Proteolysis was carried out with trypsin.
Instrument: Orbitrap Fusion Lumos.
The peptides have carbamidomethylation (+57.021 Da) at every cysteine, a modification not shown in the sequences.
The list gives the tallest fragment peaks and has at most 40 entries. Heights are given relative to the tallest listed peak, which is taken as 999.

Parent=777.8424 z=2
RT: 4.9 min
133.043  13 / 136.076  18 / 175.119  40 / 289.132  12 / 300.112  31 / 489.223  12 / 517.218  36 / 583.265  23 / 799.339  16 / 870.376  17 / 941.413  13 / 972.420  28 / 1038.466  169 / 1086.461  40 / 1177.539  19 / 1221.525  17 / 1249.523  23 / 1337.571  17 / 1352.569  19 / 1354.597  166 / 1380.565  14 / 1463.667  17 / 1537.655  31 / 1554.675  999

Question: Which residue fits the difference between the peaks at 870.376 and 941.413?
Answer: That is a gap of 71.037, so it matches alanine (A) (residue mass 71.037).

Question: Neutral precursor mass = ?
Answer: The calculation (m/z − 1.00728) × 2 returns 1553.670 Da.

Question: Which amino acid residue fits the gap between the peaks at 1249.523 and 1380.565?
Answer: Difference 131.042, in line with methionine (M) (residue mass 131.040).

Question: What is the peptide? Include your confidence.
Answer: AECRPAASENYMR (99%)

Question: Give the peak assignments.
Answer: 1554.675 -> prec+, 1038.466 -> y9+, 1354.597 -> y11+, 1086.461 -> b10+, 175.119 -> y1+, 517.218 -> b4+, 972.420 -> b9+, 1249.523 -> b11+, 583.265 -> y4+, 1177.539 -> y10-NH3+, 1352.569 -> a12+, 136.076 -> imm Y, 1221.525 -> a11+, 870.376 -> y7+, 1337.571 -> y11-NH3+, 799.339 -> y6+, 1380.565 -> b12+, 941.413 -> y8+, 133.043 -> imm C(cam), 289.132 -> y2-NH3+, 489.223 -> a4+

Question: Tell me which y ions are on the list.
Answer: y1, y4, y6, y7, y8, y9 and y11.

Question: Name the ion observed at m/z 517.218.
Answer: m/z: 517.218 | Ion: b4+ | Description: the first 4 residues (AECR), charge 1+